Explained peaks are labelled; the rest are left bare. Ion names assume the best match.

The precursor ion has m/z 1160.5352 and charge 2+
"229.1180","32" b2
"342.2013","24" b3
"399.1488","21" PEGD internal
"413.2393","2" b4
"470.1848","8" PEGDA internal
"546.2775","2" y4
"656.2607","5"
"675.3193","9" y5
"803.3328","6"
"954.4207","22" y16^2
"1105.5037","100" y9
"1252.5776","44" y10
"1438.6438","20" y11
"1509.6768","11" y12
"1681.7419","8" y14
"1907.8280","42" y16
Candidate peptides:
1. VELAPEGDAWFPAFDEGQWR (99%)
Calculated mass: 2319.0596 Da
Backbone bonds with an ion: 10 of 19
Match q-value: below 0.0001
Taxon: Pseudomonas putida
Precursor neutral mass: 2319.056 Da
Stretches of unproven order: V1-E2, P5-E6, G7-D8, P12-D15, G17-R20

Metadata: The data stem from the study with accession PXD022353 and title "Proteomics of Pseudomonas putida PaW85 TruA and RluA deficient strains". Origin (species): Pseudomonas putida KT2440. Sample conditions: strain: PaW85 (KT2440 isogenic); material: whole cells; genotype: rluA deletion; medium: M9 glucose + casamino acids; time: mid-log phase. Digestion enzyme: trypsin. The measurements were made on LTQ Orbitrap XL.